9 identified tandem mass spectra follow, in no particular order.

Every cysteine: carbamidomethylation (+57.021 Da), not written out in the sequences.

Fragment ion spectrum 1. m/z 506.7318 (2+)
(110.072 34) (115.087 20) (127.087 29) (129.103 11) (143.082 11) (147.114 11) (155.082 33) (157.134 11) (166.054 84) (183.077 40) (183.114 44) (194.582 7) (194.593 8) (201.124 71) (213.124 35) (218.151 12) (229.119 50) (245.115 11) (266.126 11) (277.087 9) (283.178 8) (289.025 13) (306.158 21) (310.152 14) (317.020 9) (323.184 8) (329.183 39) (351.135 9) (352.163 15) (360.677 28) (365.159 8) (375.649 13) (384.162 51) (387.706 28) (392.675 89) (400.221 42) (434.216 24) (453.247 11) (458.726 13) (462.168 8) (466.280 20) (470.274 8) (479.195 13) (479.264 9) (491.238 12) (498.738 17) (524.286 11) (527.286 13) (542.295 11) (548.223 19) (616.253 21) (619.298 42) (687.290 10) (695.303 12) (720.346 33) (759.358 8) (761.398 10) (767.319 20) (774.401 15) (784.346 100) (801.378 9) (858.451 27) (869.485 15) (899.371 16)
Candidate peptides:
1) LDPAHQGQM(+15.99) (0.99)
Modifications: oxidation on M9 | Molecular formula: C41H65N13O15S | Monoisotopic mass: 1011.4444 Da | Precursor neutral mass: 1011.449 Da
Peak assignments:
- 166.054: y1+
- 351.135: y3+
- 479.195: y4+
- 616.253: y5+
- 687.290: y6+
- 784.346: y7+
- 392.675: y7++
- 899.371: y8+
- 229.119: b2+
- 277.087: y2-NH3+
- 462.168: y4-NH3+
- 720.346: y7-CH4SO+
- 767.319: y7-NH3+
- 360.677: y7-CH4SO++
- 384.162: y7-NH3++
- 201.124: a2+
- 306.158: int. PAH
- 434.216: int. PAHQ
- 491.238: int. PAHQG
- 619.298: int. PAHQGQ
- 110.072: imm. H

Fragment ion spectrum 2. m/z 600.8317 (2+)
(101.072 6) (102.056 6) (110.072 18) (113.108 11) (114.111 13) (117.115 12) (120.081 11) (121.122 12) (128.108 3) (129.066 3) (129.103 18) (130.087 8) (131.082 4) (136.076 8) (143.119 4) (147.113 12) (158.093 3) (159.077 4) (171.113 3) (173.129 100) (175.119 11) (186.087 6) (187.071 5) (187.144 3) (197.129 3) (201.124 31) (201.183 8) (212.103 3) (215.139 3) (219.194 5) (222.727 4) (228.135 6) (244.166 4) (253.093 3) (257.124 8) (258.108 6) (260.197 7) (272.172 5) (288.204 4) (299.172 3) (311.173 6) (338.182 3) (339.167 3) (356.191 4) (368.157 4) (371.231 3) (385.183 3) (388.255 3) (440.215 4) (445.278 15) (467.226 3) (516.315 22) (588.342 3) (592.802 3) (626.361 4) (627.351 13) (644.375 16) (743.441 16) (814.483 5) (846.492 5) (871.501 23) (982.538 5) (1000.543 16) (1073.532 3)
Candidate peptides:
1) SLEGAVQAGQLK (0.99)
Modifications: none | Molecular formula: C51H89N15O18 | Monoisotopic mass: 1199.6510 Da | Precursor neutral mass: 1199.649 Da
Peak assignments:
- 147.113: y1+
- 260.197: y2+
- 388.255: y3+
- 445.278: y4+
- 516.315: y5+
- 644.375: y6+
- 743.441: y7+
- 814.483: y8+
- 871.501: y9+
- 1000.543: y10+
- 201.124: b2+
- 129.103: y1-H2O+
- 130.087: y1-NH3+
- 371.231: y3-NH3+
- 627.351: y6-NH3+
- 982.538: y10-H2O+
- 440.215: b5-H2O+
- 173.129: a2+
- 129.066: int. GA
- 143.119: int. AV-CO
- 158.093: int. GQ-CO
- 159.077: int. EG-CO
- 171.113: int. AV
- 186.087: int. GQ
- 187.071: int. EG
- 228.135: int. VQ
- 257.124: int. QAG
- 258.108: int. EGA
- 299.172: int. AVQ
- 356.191: int. GAVQ
- 385.183: int. QAGQ
- 101.072: imm. Q
- 102.056: imm. E

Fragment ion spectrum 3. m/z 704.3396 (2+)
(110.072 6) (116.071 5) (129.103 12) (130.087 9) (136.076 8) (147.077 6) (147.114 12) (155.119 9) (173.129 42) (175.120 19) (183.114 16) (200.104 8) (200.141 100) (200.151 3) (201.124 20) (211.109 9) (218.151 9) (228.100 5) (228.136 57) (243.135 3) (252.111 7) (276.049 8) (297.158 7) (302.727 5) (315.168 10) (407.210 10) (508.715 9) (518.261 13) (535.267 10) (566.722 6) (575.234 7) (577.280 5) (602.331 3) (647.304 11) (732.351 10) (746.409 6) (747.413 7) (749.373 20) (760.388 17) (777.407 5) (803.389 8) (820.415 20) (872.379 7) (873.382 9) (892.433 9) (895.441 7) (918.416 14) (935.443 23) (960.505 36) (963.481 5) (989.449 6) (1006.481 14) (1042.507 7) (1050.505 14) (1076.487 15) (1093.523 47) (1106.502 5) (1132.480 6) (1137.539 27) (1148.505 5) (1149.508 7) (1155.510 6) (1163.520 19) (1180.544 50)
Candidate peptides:
1) NLSSADAGRQ(+0.98)TMR (0.90)
2) NLSSADAGR(+0.98)QTMR (0.10)
These differ only in where the modification sits.
Modifications: deamidation on Q10 | Molecular formula: C54H94N20O22S | Monoisotopic mass: 1406.6572 Da | Precursor neutral mass: 1406.665 Da
Peak assignments (first sequence):
- 175.120: y1+
- 407.210: y3+
- 749.373: y6+
- 820.415: y7+
- 935.443: y8+
- 1006.481: y9+
- 1180.544: y11+
- 228.136: b2+
- 315.168: b3+
- 732.351: y6-NH3+
- 803.389: y7-NH3+
- 918.416: y8-NH3+
- 989.449: y9-NH3+
- 1076.487: y10-NH3+
- 1163.520: y11-NH3+
- 211.109: b2-NH3+
- 297.158: b3-H2O+
- 200.141: a2+
- 173.129: int. LS-CO
- 183.114: int. LS-H2O
- 201.124: int. LS

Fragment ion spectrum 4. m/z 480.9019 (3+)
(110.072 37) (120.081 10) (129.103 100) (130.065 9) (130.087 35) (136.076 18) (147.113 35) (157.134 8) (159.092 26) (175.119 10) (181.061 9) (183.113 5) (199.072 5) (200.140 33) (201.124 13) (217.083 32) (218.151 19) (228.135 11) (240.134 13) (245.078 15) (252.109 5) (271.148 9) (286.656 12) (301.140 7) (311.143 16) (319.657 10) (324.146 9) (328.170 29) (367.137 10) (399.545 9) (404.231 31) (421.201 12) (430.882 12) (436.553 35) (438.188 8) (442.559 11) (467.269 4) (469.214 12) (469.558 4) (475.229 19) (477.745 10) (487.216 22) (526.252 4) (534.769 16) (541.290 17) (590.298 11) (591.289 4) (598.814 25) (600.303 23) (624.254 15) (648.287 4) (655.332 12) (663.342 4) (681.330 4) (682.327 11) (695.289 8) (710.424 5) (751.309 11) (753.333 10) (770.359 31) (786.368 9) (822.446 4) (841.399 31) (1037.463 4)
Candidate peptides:
1) (+42.01)-AMKNLADNHWAK (0.90)
Modifications: acetylation on the N-terminus | Molecular formula: C63H97N19O18S | Monoisotopic mass: 1439.6980 Da | Precursor neutral mass: 1439.684 Da
Peak assignments:
- 147.113: y1+
- 218.151: y2+
- 404.231: y3+
- 541.290: y4+
- 271.148: y4++
- 655.332: y5+
- 328.170: y5++
- 770.359: y6+
- 841.399: y7+
- 421.201: y7++
- 477.745: y8++
- 534.769: y9++
- 598.814: y10++
- 399.545: y10+++
- 129.103: y1-H2O+
- 130.087: y1-NH3+
- 200.140: y2-H2O+
- 201.124: y2-NH3+
- 319.657: y5-NH3++
- 753.333: y6-NH3+
- 526.252: y9-NH3++
- 590.298: y10-NH3++
- 475.229: precursor-NH3+++
- 228.135: int. NL
- 252.109: int. NH
- 324.146: int. HW
- 367.137: int. DNH
- 438.188: int. NHW
- 110.072: imm. H
- 159.092: imm. W

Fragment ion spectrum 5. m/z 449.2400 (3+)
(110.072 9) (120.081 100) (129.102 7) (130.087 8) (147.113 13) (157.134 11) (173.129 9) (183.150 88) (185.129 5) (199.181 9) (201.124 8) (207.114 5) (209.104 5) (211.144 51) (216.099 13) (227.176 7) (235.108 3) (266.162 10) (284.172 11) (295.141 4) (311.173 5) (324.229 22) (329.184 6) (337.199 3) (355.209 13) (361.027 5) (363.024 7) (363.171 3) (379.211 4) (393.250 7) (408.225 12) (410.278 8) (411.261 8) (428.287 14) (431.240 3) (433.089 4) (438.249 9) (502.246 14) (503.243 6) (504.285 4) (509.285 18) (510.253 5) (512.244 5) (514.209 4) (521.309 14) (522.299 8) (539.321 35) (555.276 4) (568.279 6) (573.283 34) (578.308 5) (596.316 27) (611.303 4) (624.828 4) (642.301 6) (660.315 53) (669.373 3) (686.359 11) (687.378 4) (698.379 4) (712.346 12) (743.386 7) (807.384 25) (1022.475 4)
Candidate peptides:
1) PLLSQFSAM(+15.99)AHK (0.90)
Modifications: oxidation on M9 | Molecular formula: C60H96N16O17S | Monoisotopic mass: 1344.6860 Da | Precursor neutral mass: 1344.698 Da
Peak assignments:
- 147.113: y1+
- 284.172: y2+
- 355.209: y3+
- 502.246: y4+
- 573.283: y5+
- 660.315: y6+
- 807.384: y7+
- 1022.475: y9+
- 568.279: y10++
- 624.828: y11++
- 211.144: b2+
- 324.229: b3+
- 411.261: b4+
- 539.321: b5+
- 129.102: y1-H2O+
- 130.087: y1-NH3+
- 266.162: y2-H2O+
- 337.199: y3-H2O+
- 438.249: y4-CH4SO+
- 509.285: y5-CH4SO+
- 596.316: y6-CH4SO+
- 642.301: y6-H2O+
- 743.386: y7-CH4SO+
- 393.250: b4-H2O+
- 521.309: b5-H2O+
- 183.150: a2+
- 173.129: int. LS-CO
- 199.181: int. LL-CO
- 201.124: int. LS
- 207.114: int. FS-CO
- 209.104: int. AH
- 216.099: int. SQ
- 227.176: int. LL
- 235.108: int. FS
- 311.173: int. LSQ-H2O
- 329.184: int. LSQ
- 110.072: imm. H
- 120.081: imm. F

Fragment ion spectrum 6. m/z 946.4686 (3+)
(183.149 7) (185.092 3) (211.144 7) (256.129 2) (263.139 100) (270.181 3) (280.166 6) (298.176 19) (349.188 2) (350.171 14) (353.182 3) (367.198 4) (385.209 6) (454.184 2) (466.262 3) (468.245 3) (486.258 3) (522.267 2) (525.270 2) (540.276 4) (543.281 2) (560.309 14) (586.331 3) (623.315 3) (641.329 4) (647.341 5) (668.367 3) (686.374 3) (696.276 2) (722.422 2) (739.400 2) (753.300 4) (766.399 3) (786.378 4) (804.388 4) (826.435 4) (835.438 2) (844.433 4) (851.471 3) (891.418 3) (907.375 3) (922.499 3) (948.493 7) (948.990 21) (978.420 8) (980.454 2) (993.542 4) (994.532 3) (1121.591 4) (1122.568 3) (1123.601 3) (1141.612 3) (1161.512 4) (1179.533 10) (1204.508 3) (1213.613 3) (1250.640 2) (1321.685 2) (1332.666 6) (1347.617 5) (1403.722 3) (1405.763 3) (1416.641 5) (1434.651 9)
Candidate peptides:
1) GGLGPSATYSSNSPASPLSSASLTSPLSPF (0.90)
Modifications: none | Molecular formula: C124H193N31O45 | Monoisotopic mass: 2836.3767 Da | Precursor neutral mass: 2836.384 Da
Peak assignments:
- 263.139: y2+
- 350.171: y3+
- 560.309: y5+
- 647.341: y6+
- 948.493: y9+
- 540.276: b7+
- 641.329: b8+
- 804.388: b9+
- 891.418: b10+
- 1179.533: b13+
- 1347.617: b15+
- 1434.651: b16+
- 522.267: b7-H2O+
- 623.315: b8-H2O+
- 786.378: b9-H2O+
- 1161.512: b13-H2O+
- 1416.641: b16-H2O+
- 183.149: int. PL-CO
- 185.092: int. PS
- 211.144: int. PL
- 256.129: int. PSA
- 280.166: int. SPL-H2O
- 298.176: int. SPL
- 353.182: int. PASP
- 385.209: int. SPLS
- 543.281: int. PLSSAS

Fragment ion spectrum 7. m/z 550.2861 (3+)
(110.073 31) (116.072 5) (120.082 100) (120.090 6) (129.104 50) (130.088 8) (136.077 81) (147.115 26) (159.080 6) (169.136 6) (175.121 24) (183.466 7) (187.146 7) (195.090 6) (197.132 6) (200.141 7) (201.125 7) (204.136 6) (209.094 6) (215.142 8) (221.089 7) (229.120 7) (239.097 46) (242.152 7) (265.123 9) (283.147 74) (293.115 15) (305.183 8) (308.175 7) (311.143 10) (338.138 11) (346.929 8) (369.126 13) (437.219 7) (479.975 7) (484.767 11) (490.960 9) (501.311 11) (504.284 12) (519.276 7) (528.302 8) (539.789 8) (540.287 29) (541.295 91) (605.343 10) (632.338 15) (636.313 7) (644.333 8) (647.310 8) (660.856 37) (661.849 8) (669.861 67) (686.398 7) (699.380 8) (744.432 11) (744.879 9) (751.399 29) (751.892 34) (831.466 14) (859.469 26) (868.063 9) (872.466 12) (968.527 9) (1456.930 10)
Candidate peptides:
1) FYELQHSDKPVGTK (0.99)
Modifications: none | Molecular formula: C75H113N19O23 | Monoisotopic mass: 1647.8257 Da | Precursor neutral mass: 1647.836 Da
Peak assignments:
- 147.115: y1+
- 305.183: y3+
- 501.311: y5+
- 744.432: y7+
- 831.466: y8+
- 968.527: y9+
- 484.767: y9++
- 605.343: y11++
- 669.861: y12++
- 751.399: y13++
- 311.143: b2+
- 129.104: y1-H2O+
- 130.088: y1-NH3+
- 116.072: y2-NH3++
- 242.152: y5-H2O++
- 539.789: y10-H2O++
- 540.287: y10-NH3++
- 660.856: y12-H2O++
- 283.147: a2+
- 169.136: int. PV-CO
- 197.132: int. PV
- 265.123: int. YE-CO
- 293.115: int. YE
- 110.073: imm. H
- 120.082: imm. F
- 136.077: imm. Y

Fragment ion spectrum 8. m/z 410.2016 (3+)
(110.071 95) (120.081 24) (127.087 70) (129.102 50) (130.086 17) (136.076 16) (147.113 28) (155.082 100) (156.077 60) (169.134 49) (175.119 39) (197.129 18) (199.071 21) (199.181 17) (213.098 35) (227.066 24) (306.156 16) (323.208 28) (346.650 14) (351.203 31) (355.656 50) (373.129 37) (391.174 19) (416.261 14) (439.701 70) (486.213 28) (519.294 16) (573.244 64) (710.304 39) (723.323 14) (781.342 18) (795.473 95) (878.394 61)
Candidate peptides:
1) PGPVPAHSLCGH (0.99)
Modifications: only the fixed ones | Molecular formula: C53H81N17O15S | Monoisotopic mass: 1227.5819 Da | Precursor neutral mass: 1227.583 Da
Peak assignments:
- 156.077: y1+
- 213.098: y2+
- 373.129: y3+
- 486.213: y4+
- 573.244: y5+
- 710.304: y6+
- 355.656: y6++
- 781.342: y7+
- 391.174: y7++
- 878.394: y8+
- 439.701: y8++
- 155.082: b2+
- 351.203: b4+
- 519.294: b6+
- 346.650: y6-H2O++
- 127.087: a2+
- 323.208: a4+
- 169.134: int. PV-CO
- 197.129: int. PV
- 306.156: int. PAH
- 110.071: imm. H

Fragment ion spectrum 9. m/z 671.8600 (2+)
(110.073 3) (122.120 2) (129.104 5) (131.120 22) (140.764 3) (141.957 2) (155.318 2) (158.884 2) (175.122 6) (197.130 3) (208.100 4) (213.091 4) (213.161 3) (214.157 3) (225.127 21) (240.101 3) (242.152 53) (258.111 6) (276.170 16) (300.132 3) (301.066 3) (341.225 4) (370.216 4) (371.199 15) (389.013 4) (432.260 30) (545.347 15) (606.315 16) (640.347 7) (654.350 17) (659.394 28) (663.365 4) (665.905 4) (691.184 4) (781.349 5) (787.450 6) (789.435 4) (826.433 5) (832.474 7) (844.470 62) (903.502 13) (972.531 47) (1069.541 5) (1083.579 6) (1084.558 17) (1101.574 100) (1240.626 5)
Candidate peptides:
1) LQEQGQNLGVTR (0.99)
Modifications: none | Molecular formula: C55H95N19O20 | Monoisotopic mass: 1341.7001 Da | Precursor neutral mass: 1341.705 Da
Peak assignments:
- 175.122: y1+
- 276.170: y2+
- 432.260: y4+
- 545.347: y5+
- 659.394: y6+
- 787.450: y7+
- 844.470: y8+
- 972.531: y9+
- 1101.574: y10+
- 242.152: b2+
- 371.199: b3+
- 1083.579: y10-H2O+
- 1084.558: y10-NH3+
- 606.315: y11-H2O++
- 225.127: b2-NH3+
- 781.349: b7-NH3+
- 214.157: a2+
- 240.101: int. QE-H2O
- 258.111: int. QE
- 300.132: int. GQN

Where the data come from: Taxonomy: Homo sapiens. Fragmentation was done with HCD.